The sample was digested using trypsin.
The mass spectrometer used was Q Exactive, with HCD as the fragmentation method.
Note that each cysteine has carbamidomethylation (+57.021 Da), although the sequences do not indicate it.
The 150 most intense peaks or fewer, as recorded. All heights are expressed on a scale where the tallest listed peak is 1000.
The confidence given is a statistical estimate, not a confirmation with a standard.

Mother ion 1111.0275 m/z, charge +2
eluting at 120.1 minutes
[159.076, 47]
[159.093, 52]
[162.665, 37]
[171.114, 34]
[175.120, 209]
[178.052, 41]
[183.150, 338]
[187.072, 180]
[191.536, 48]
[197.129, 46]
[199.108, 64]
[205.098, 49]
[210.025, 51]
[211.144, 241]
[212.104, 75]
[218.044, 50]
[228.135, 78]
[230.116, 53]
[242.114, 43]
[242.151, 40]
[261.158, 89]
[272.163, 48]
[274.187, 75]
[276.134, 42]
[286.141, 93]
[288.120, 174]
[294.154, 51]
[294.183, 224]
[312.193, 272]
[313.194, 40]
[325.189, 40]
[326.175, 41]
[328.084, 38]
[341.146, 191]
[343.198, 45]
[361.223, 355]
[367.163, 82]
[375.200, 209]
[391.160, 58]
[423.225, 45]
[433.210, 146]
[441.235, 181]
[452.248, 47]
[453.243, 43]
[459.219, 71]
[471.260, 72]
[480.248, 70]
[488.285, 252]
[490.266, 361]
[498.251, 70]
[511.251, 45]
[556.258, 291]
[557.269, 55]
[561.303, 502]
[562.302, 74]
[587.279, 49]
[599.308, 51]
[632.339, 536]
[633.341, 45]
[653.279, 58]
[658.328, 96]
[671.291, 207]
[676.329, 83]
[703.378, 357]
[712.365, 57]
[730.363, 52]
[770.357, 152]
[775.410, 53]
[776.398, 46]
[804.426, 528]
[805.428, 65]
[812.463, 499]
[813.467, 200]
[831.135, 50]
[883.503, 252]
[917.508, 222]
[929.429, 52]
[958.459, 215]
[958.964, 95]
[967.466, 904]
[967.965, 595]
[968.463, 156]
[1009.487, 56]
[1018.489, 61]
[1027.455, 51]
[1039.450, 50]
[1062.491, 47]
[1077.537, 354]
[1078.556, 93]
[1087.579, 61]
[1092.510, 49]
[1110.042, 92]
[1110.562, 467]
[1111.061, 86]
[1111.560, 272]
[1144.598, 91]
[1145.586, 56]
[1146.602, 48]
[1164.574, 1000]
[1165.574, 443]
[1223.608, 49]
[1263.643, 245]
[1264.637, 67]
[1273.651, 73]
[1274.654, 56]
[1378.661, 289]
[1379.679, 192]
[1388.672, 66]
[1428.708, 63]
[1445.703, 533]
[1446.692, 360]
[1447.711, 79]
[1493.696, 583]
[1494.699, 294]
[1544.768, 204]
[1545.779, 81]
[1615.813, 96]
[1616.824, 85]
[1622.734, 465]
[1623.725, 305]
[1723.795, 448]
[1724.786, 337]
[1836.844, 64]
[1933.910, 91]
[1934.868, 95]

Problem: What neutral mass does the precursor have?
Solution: 2220.040 Da, i.e. (m/z − 1.00728) × 2.

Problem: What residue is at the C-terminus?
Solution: Arginine, written R.

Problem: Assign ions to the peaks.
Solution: 159.076 -> a2, 171.114 -> int(TP-CO), 175.120 -> y1, 183.150 -> int(PL-CO), 187.072 -> b2, 199.108 -> int(TP), 211.144 -> int(PL), 274.187 -> y2, 288.120 -> b3, 294.183 -> int(TPL-H2O), 312.193 -> int(TPL), 313.194 -> int(TPL) 13C, 361.223 -> y3, 367.163 -> b4-H2O, 441.235 -> int(PLTE), 480.248 -> b5-H2O, 490.266 -> y4, 498.251 -> b5, 561.303 -> y5, 562.302 -> y5 13C, 599.308 -> b6, 632.339 -> y6, 633.341 -> y6 13C, 671.291 -> int(PLTEDD), 703.378 -> y7, 804.426 -> y8, 805.428 -> y8 13C, 917.508 -> y9, 958.459 -> y18-H2O^2+, 958.964 -> y18-H2O^2+ 13C, 967.466 -> y18^2+, 967.965 -> y18^2+ 13C, 968.463 -> y18^2+ 13C2, 1009.487 -> y19-NH3^2+, 1039.450 -> b10-H2O, 1077.537 -> y10, 1164.574 -> y11, 1165.574 -> y11 13C, 1263.643 -> y12, 1264.637 -> y12 13C, 1378.661 -> y13, 1493.696 -> y14, 1494.699 -> y14 13C, 1622.734 -> y15, 1623.725 -> y15 13C, 1723.795 -> y16, 1724.786 -> y16 13C, 1836.844 -> y17, 1933.910 -> y18

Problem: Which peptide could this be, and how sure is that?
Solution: DATPLTEDDVSCLTAAAESVR
Chance of being right: 99%

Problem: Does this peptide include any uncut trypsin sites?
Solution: None.

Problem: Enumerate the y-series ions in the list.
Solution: y1, y2, y3, y4, y5, y6, y7, y8, y9, y10, y11, y12, y13, y14, y15, y16, y17 and y18.

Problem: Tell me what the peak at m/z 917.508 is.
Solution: The identity of the m/z 917.508 peak is y9: the last 9 residues (LTAAAESVR), charge 1+.